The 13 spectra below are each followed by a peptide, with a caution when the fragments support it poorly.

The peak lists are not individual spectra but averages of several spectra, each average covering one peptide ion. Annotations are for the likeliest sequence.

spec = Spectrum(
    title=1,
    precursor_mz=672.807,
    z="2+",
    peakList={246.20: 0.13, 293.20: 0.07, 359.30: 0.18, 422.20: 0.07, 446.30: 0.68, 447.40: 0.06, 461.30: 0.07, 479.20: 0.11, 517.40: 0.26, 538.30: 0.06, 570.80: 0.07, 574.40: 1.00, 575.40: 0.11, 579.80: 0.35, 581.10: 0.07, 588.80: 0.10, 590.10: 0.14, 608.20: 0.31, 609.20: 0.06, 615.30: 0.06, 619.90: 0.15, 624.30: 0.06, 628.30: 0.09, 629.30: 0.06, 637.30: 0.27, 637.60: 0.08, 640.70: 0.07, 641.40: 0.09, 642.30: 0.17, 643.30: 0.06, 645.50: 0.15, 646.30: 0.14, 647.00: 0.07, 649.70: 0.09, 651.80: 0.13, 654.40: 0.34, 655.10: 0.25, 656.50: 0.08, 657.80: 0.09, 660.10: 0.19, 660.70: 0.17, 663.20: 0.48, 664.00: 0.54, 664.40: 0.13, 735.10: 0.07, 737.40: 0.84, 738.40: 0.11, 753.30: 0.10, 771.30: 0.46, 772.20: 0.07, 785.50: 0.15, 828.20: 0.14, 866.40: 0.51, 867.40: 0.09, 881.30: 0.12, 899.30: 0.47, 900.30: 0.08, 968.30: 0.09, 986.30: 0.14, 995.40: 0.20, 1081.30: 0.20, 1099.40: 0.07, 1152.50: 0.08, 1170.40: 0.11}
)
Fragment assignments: 574.40 = y6, 737.40 = y7, 446.30 = y4, 664.00 = prec-H2O^2, 866.40 = y8, 899.30 = b8, 771.30 = b6, 579.80 = y10^2, 608.20 = b5, 637.30 = y11^2, 517.40 = y5, 995.40 = y9, 359.30 = y3, 986.30 = b9, 828.20 = b7, 246.20 = y2, 881.30 = b8-H2O, 1170.40 = b11, 738.40 = y7 iso1, 575.40 = y6 iso1, 479.20 = b4, 753.30 = b6-H2O, 867.40 = y8 iso1, 968.30 = b9-H2O, 900.30 = b8 iso1, 1152.50 = b11-H2O, 461.30 = b4-H2O, 1099.40 = b10, 772.20 = b6 iso1, 570.80 = y10-H2O^2, 447.40 = y4 iso1, 609.20 = b5 iso1
Proposed sequence: ADYEEYGASIAR (99%)

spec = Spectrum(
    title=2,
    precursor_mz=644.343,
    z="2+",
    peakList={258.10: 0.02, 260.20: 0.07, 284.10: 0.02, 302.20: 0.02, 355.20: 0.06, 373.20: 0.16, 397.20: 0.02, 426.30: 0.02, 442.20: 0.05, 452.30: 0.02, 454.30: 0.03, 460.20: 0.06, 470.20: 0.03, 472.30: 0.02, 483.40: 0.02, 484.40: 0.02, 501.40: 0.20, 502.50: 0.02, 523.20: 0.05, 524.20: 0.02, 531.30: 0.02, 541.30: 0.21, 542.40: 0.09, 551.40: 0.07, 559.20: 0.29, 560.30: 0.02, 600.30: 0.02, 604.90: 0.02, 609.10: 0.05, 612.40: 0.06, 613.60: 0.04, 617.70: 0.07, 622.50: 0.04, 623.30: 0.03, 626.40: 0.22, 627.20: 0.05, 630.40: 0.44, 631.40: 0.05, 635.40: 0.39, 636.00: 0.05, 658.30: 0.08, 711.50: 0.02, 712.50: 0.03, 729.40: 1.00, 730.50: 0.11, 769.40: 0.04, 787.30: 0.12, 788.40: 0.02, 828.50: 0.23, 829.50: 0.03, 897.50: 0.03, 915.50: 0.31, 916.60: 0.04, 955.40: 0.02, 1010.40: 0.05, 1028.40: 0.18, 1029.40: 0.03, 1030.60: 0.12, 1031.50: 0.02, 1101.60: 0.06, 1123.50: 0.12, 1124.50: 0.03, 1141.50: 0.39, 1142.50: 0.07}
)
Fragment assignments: 729.40 = y6, 630.40 = y5, 1141.50 = b11, 635.40 = prec-H2O^2, 915.50 = y8, 559.20 = b6, 828.50 = y7, 541.30 = b6-H2O, 501.40 = y4, 1028.40 = b10, 373.20 = b4 or y3, 787.30 = b8, 1123.50 = b11-H2O, 1030.60 = y9, 730.50 = y6 iso1, 542.40 = b6-H2O iso1, 658.30 = b7, 260.20 = y2, 1142.50 = b11 iso1, 551.40 = y10^2, 1101.60 = y10, 460.20 = b5, 612.40 = y5-H2O, 631.40 = y5 iso1, 1010.40 = b10-H2O, 442.20 = b5-H2O, 769.40 = b8-H2O, 916.60 = y8 iso1, 1029.40 = b10 iso1, 829.50 = y7 iso1, 712.50 = y6-NH3, 560.30 = b6 iso1, 258.10 = b3, 483.40 = y4-H2O, 1031.50 = y9 iso1, 502.50 = y4 iso1, 711.50 = y6-H2O, 788.40 = b8 iso1
Proposed sequence: ADADSVVEQILK (99%)

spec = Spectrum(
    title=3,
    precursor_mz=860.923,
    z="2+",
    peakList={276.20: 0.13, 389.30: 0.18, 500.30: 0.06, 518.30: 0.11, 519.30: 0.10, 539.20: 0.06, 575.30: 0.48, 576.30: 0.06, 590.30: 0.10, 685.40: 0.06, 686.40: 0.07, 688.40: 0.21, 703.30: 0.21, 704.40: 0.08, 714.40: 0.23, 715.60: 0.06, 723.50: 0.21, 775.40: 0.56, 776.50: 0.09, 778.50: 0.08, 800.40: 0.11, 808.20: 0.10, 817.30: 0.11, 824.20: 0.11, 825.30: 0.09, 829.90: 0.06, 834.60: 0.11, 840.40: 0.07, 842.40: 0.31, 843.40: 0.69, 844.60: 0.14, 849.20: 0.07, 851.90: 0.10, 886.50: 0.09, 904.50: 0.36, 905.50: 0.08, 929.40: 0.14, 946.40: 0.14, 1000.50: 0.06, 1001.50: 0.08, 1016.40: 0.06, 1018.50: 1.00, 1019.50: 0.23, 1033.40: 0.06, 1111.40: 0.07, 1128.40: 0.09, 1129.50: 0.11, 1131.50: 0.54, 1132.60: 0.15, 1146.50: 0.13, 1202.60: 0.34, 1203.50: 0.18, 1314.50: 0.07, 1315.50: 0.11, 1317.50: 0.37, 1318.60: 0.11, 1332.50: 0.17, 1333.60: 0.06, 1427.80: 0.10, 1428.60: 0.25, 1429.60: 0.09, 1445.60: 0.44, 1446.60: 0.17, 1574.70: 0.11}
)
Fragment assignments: 1018.50 = y9, 775.40 = y7, 1131.50 = y10, 575.30 = y5, 1445.60 = y13, 1317.50 = y12, 904.50 = y8, 1202.60 = y11, 1428.60 = b13-NH3, 714.40 = y13-H2O^2, 1019.50 = y9 iso1, 723.50 = y13^2, 688.40 = y6, 703.30 = b6, 389.30 = y3, 1332.50 = b12, 1446.60 = y13 iso1, 1132.60 = y10 iso1, 946.40 = b8, 929.40 = b8-NH3, 1146.50 = b10, 276.20 = y2 or b2, 1574.70 = b14, 800.40 = b7-NH3, 1129.50 = b10-NH3, 1318.60 = y12 iso1, 518.30 = y4, 1315.50 = b12-NH3, 817.30 = b7, 851.90 = prec-H2O^2, 590.30 = b5, 776.50 = y7 iso1, 886.50 = y8-H2O, 1429.60 = b13-NH3 iso1, 905.50 = y8 iso1, 778.50 = y14-H2O^2, 1001.50 = y9-NH3, 704.40 = b6 iso1, 686.40 = b6-NH3, 1314.50 = b12-H2O, 1016.40 = b9-NH3, 500.30 = y4-H2O, 1033.40 = b9, 576.30 = y5 iso1, 1333.60 = b12 iso1, 685.40 = b6-H2O, 1000.50 = y9-H2O
Proposed sequence: FQQDALNESLGEIEK (99%)

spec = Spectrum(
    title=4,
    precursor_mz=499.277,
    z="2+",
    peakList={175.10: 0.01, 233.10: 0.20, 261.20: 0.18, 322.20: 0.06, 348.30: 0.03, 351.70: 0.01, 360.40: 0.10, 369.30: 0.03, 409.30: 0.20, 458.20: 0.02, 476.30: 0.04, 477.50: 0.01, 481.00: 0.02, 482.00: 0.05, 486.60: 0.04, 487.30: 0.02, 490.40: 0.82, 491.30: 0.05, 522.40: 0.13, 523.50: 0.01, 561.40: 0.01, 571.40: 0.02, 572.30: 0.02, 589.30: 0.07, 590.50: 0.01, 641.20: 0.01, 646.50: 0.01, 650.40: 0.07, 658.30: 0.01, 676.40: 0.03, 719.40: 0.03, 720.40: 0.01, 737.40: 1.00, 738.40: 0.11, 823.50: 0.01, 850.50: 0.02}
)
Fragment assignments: 737.40 = y6, 490.40 = prec-H2O^2, 409.30 = y3, 233.10 = a2, 261.20 = b2, 522.40 = y4, 738.40 = y6 iso1, 360.40 = y6-H2O^2, 589.30 = b5, 650.40 = y5, 322.20 = y2, 476.30 = b4, 369.30 = y6^2, 348.30 = b3, 719.40 = y6-H2O, 676.40 = b6, 572.30 = b5-NH3, 571.40 = b5-H2O, 458.20 = b4-H2O, 523.50 = y4 iso1, 823.50 = b7
Proposed sequence: FLSQISFR (99%)

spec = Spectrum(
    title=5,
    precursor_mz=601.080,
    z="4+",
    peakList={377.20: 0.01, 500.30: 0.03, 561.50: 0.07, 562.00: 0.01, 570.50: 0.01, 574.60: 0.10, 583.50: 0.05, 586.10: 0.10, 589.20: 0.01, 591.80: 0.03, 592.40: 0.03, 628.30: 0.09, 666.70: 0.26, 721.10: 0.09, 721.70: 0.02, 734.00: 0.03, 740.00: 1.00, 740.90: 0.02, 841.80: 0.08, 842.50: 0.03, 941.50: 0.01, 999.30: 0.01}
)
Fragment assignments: 740.00 = y20^3, 666.70 = y18^3, 721.10 = y19^3, 628.30 = y17^3, 841.80 = y15^2, 561.50 = y15^3
Proposed sequence: ALGYDSIPTVVVAASRPERPFR (60%)

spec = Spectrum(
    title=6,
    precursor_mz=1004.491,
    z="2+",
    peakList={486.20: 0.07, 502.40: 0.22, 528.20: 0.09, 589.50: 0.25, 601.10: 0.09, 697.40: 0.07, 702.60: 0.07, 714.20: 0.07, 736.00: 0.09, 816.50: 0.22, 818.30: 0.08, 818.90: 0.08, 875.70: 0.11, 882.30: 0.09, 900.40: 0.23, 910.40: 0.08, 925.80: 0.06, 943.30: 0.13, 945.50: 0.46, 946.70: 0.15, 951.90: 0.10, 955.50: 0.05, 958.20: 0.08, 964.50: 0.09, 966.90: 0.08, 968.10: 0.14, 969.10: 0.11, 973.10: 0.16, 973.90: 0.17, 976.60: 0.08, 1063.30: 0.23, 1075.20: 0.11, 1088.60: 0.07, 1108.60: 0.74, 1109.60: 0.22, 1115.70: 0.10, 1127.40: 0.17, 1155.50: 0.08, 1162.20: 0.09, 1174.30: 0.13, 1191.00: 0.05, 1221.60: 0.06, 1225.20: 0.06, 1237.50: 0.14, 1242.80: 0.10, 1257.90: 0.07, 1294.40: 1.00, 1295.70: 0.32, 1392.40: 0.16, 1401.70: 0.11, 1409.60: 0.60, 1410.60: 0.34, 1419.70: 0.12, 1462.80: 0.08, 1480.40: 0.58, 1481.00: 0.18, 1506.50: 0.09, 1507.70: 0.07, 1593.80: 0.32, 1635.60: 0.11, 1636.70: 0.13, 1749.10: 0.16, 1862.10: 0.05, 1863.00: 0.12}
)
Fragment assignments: 1294.40 = y11, 1108.60 = y9, 1409.60 = y12, 1480.40 = y13, 945.50 = y8, 1410.60 = y12 iso1, 1593.80 = y14, 589.50 = y5, 900.40 = b9, 1063.30 = b10, 1109.60 = y9 iso1, 816.50 = y7, 502.40 = y4, 1237.50 = y10, 1636.70 = b15 iso1, 1419.70 = b13, 1635.60 = b15, 1401.70 = b13-H2O, 882.30 = b9-H2O, 528.20 = b5, 1506.50 = b14, 1462.80 = y13-H2O, 714.20 = b7, 1507.70 = b14 iso1, 702.60 = y6, 697.40 = b7-NH3, 1862.10 = b17
Proposed sequence: IDDALADGEYENLSEILK (99%)

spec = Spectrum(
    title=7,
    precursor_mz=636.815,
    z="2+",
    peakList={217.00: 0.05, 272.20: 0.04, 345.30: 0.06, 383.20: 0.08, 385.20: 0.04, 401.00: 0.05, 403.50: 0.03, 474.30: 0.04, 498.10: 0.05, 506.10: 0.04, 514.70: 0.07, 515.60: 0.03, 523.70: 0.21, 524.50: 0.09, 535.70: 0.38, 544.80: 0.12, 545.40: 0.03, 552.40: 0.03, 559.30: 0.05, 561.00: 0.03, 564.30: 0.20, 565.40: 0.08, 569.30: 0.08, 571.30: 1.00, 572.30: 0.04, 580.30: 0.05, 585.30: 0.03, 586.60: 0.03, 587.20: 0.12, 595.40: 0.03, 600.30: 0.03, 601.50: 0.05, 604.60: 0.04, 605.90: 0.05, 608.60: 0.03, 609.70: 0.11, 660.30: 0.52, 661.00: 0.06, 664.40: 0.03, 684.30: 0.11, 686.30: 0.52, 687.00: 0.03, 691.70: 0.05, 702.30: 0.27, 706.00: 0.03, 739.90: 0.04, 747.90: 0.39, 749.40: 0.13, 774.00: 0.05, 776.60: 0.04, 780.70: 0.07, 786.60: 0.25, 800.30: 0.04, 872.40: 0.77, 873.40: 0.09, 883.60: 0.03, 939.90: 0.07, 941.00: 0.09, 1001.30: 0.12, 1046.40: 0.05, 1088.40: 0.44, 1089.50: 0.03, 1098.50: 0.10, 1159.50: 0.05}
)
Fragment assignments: 571.30 = y5, 872.40 = y7, 686.30 = y6, 1088.40 = y9, 535.70 = y9-H2O^2, 702.30 = b6, 587.20 = b5, 1001.30 = y8, 544.80 = y9^2, 684.30 = b6-H2O, 1098.50 = b10, 873.40 = y7 iso1, 383.20 = b4-H2O, 569.30 = b5-H2O, 345.30 = y3, 580.30 = y10^2, 1159.50 = y10, 559.30 = a5, 474.30 = y4, 572.30 = y5 iso1, 272.20 = b3, 1089.50 = y9 iso1
Proposed sequence: IASEWDPEGLR (99%)

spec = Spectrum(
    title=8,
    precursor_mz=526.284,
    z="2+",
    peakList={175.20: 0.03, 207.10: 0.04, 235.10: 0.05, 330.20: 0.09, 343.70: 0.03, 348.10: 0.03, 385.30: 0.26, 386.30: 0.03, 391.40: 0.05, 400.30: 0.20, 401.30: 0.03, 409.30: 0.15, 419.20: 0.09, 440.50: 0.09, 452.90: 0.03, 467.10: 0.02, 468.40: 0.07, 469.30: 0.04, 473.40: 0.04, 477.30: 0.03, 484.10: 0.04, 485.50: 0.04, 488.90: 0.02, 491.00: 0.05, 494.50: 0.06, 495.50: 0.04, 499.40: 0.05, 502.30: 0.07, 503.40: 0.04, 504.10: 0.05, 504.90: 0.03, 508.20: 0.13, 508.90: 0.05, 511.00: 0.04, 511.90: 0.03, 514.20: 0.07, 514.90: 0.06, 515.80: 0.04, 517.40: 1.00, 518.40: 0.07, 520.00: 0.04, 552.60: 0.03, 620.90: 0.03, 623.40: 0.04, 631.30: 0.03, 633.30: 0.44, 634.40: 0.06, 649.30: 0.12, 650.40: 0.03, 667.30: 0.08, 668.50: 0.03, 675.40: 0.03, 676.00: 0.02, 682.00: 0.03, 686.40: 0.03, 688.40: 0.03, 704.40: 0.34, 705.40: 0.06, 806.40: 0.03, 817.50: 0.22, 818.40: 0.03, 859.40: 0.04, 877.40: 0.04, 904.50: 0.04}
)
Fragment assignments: 517.40 = prec-H2O^2, 633.30 = y5, 704.40 = y6, 385.30 = y3, 817.50 = y7, 400.30 = y7-H2O^2, 409.30 = y7^2, 649.30 = b6-H2O, 330.20 = b3-H2O, 419.20 = b4, 667.30 = b6, 502.30 = b5-H2O, 634.40 = y5 iso1, 705.40 = y6 iso1, 235.10 = b2, 877.40 = b8, 859.40 = b8-H2O, 904.50 = y8, 207.10 = a2, 686.40 = y6-H2O, 818.40 = y7 iso1, 175.20 = y1, 386.30 = y3 iso1, 650.40 = b6-H2O iso1, 348.10 = b3
Proposed sequence: FSLATM[Oxidation]PLR (99%)

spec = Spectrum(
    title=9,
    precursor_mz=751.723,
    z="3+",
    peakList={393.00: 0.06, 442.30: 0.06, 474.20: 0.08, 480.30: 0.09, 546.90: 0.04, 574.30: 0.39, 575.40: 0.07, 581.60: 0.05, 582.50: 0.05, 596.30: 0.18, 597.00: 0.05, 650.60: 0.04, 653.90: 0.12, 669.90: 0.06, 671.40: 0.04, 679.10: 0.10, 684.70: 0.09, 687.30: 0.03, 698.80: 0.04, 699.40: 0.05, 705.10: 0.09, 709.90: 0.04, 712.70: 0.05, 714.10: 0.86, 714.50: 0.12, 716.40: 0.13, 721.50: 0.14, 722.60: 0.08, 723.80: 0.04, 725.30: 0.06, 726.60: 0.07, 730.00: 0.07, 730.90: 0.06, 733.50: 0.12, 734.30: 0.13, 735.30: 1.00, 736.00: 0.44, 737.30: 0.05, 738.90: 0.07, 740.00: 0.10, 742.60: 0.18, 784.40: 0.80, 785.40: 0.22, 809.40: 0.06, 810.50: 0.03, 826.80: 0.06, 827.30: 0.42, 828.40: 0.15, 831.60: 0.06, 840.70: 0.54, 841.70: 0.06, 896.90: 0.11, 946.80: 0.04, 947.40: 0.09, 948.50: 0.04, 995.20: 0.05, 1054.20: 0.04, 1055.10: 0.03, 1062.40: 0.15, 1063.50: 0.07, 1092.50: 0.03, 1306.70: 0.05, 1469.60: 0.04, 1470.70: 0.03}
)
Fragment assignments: 735.30 = b14^2, 714.10 = y13^2 or b7, 784.40 = y7, 840.70 = b16^2, 827.30 = b8, 574.30 = y5, 785.40 = y7 iso1, 596.30 = b12^2, 1062.40 = y9, 828.40 = b8 iso1, 653.90 = b13^2, 947.40 = y8, 705.10 = y13-H2O^2 or y13-NH3^2, 474.20 = y8^2, 575.40 = y5 iso1, 1063.50 = y9 iso1, 809.40 = b8-H2O, 1306.70 = b13, 546.90 = b11^2, 948.50 = y8 iso1, 1469.60 = b14, 687.30 = y6, 1092.50 = b11, 1470.70 = b14 iso1, 810.50 = b8-H2O iso1
Proposed sequence: FSAIHTGIPPAVDYPIPDSQK (99%)

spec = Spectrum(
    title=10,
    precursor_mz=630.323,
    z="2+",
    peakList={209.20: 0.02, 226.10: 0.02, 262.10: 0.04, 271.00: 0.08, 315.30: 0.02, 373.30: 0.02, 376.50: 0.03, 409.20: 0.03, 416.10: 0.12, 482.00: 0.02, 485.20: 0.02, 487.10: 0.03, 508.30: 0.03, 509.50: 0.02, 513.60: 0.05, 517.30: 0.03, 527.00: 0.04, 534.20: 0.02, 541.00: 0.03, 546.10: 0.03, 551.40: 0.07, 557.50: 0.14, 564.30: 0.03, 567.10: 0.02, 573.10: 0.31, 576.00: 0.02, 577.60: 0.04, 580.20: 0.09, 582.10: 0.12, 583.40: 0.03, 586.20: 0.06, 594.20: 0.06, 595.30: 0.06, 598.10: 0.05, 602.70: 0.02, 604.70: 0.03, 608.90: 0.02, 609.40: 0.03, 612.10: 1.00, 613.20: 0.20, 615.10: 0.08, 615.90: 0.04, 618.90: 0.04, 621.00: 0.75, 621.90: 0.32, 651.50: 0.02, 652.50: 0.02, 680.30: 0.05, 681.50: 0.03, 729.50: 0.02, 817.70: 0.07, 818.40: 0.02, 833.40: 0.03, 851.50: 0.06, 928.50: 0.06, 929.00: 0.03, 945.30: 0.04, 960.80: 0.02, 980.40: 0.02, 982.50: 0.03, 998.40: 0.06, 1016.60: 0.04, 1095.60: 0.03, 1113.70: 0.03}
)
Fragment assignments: 621.00 = prec-H2O^2, 573.10 = y10^2, 557.50 = b10^2, 580.20 = b5, 928.50 = y8-NH3, 851.50 = b8, 680.30 = y6, 1016.60 = y9, 262.10 = y2, 945.30 = y8, 409.20 = y3, 833.40 = b8-H2O, 508.30 = y4, 1095.60 = b10-H2O, 609.40 = y5, 980.40 = b9-H2O, 226.10 = b2-H2O
Proposed sequence: DKAQHATVFDK (99%)

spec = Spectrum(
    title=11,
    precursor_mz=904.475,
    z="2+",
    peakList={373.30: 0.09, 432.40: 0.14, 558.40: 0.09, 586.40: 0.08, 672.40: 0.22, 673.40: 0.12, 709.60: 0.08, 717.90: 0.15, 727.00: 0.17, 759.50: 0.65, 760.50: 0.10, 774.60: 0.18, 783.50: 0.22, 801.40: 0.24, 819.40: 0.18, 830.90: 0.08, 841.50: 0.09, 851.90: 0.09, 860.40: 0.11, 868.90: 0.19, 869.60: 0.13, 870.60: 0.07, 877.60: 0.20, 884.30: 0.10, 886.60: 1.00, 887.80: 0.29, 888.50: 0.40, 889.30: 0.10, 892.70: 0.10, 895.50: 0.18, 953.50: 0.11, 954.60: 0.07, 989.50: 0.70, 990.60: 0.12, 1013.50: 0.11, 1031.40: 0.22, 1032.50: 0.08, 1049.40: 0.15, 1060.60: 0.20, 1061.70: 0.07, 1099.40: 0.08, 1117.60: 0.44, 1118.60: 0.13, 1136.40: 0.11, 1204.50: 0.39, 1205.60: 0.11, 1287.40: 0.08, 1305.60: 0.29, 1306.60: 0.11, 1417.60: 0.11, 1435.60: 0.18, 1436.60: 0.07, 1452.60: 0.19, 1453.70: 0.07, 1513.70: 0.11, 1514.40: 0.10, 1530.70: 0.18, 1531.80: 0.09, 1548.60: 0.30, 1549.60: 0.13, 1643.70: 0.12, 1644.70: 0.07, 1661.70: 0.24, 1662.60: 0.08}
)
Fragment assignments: 989.50 = y9, 759.50 = y7, 1117.60 = y11, 888.50 = y8, 1204.50 = y12, 1548.60 = b15, 1305.60 = y13, 1661.70 = b16, 801.40 = b8-H2O, 783.50 = y15^2, 672.40 = y6, 1031.40 = b10-H2O, 1060.60 = y10, 1452.60 = y14, 1530.70 = b15-H2O, 819.40 = b8, 895.50 = prec-H2O^2, 1435.60 = b14, 727.00 = y14^2, 1049.40 = b10, 1118.60 = y11 iso1, 1549.60 = b15 iso1, 1643.70 = b16-H2O, 990.60 = y9 iso1, 1205.60 = y12 iso1, 1136.40 = b11, 1306.60 = y13 iso1, 1417.60 = b14-H2O, 760.50 = y7 iso1, 558.40 = y5, 373.30 = y3, 1531.80 = b15-H2O iso1, 1662.60 = b16 iso1, 1032.50 = b10-H2O iso1, 586.40 = b5-H2O, 1287.40 = y13-H2O, 1099.40 = y11-H2O, 830.90 = y16-H2O^2, 1436.60 = b14 iso1, 1061.70 = y10 iso1, 1453.70 = y14 iso1
Proposed sequence: EIIFTSGATESNNAILK (99%)

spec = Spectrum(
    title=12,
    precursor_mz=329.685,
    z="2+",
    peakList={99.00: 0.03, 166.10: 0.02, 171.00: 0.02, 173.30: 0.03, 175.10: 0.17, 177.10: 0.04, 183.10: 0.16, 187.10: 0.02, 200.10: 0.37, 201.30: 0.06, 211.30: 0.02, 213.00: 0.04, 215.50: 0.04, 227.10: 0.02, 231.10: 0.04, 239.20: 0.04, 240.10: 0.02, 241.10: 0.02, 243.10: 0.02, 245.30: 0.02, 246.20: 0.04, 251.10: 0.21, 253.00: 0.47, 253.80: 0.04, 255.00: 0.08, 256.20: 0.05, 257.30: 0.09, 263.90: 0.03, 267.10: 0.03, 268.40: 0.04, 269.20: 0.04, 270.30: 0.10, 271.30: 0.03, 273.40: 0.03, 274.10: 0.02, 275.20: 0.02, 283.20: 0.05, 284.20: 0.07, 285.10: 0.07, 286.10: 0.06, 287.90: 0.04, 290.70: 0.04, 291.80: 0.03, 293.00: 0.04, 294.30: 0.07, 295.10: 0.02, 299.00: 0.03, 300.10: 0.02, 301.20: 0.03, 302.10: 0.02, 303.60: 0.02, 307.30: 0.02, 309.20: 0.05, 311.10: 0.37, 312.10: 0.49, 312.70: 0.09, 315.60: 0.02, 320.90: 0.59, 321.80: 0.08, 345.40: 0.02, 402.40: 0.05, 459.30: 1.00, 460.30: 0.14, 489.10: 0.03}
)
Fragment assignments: 459.30 = y5, 320.90 = prec-H2O^2, 200.10 = b2, 175.10 = y1, 183.10 = b2-NH3, 460.30 = y5 iso1, 257.30 = b3, 239.20 = b3-H2O, 246.20 = y2
Proposed sequence: AQGGVAR (99%)

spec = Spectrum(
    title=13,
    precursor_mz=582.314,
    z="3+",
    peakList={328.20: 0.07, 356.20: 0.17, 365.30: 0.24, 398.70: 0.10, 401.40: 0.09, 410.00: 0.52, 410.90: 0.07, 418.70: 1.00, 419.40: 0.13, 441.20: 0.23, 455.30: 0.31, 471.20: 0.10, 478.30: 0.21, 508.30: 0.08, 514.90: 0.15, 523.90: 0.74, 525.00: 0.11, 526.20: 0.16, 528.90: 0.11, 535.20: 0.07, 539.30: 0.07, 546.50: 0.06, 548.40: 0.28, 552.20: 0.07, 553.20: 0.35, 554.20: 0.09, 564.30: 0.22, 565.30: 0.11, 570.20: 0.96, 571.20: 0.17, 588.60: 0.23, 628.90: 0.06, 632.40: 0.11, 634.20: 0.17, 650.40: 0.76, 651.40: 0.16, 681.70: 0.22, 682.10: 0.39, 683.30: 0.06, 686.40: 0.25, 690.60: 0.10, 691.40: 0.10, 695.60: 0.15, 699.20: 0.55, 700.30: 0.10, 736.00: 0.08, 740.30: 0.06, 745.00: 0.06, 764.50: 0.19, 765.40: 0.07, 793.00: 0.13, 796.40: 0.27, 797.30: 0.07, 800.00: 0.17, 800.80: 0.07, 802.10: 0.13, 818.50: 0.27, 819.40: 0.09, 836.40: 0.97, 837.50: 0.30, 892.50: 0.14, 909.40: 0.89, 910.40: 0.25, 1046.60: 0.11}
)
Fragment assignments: 418.70 = y7^2, 836.40 = y7, 570.20 = b6, 909.40 = b9, 650.40 = y6, 523.90 = y9^2, 699.20 = b7, 682.10 = b13-H2O^2, 553.20 = b6-NH3, 455.30 = b9^2, 548.40 = b10^2, 796.40 = b8, 910.40 = b9 iso1, 365.30 = y3, 588.60 = y10^2, 478.30 = y4, 764.50 = b14^2, 571.20 = b6 iso1, 634.20 = b12^2, 356.20 = b4, 800.00 = b15^2, 651.40 = y6 iso1, 695.60 = y12^2, 514.90 = y9-H2O^2, 802.10 = y14^2, 793.00 = y14-H2O^2, 1046.60 = y9, 700.30 = b7 iso1, 398.70 = b8^2, 471.20 = b5, 554.20 = b6-NH3 iso1, 736.00 = y13-H2O^2, 797.30 = b8 iso1, 552.20 = b6-H2O, 328.20 = a4, 539.30 = b10-H2O^2, 628.90 = y11-H2O^2, 745.00 = y13^2
Proposed sequence: AANVDVEPIWATIFAK (95%)

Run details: Organism of origin: Schizosaccharomyces pombe. Fragmentation | CID. MS2 resolution: low (0.5 m/z tolerance).